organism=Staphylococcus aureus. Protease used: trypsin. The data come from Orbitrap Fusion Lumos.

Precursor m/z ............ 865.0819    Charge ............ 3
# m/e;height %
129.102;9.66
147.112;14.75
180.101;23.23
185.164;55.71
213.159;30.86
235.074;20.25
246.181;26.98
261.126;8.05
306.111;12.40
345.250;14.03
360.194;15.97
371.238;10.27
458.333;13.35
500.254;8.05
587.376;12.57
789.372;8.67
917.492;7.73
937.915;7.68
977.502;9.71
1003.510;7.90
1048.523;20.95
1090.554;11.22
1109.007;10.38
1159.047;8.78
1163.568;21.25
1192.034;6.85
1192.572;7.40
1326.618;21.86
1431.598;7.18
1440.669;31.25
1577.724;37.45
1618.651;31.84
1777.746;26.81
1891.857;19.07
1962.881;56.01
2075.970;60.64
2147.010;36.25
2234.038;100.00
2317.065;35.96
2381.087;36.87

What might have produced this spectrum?
VLM(+15.99)SALANAEHNYDMNTDELVVK (very high)

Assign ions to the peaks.
129.102 y(1)-H2O
147.112 y(1)
185.164 a(2)
213.159 b(2)
235.074 M(+15.99)S internal
246.181 y(2)
261.126 LM(+15.99) internal
306.111 M(+15.99)SA internal
345.250 y(3)
360.194 b(3)
458.333 y(4)
500.254 b(5)-H2O
587.376 y(5)
789.372 y(13) 2+
917.492 y(8)
937.915 b(17)-NH3 2+
1048.523 y(9)
1109.007 y(20)-NH3 2+
1163.568 y(10)
1326.618 y(11)
1440.669 y(12)
1577.724 y(13)
1962.881 y(17)
2075.970 y(18)
2147.010 y(19)
2234.038 y(20)
2317.065 y(21)-CH4SO
2381.087 y(21)

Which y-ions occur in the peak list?
y1, y2, y3, y4, y5, y8, y9, y10, y11, y12, y13, y17, y18, y19, y20 and y21.

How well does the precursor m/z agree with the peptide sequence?
The theoretical m/z is 865.0806, which gives an error of +1.5 ppm.

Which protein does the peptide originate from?
Large ribosomal subunit protein uL22 (rplV, Q99S26), residues 50 to 72.

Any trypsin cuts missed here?
None present.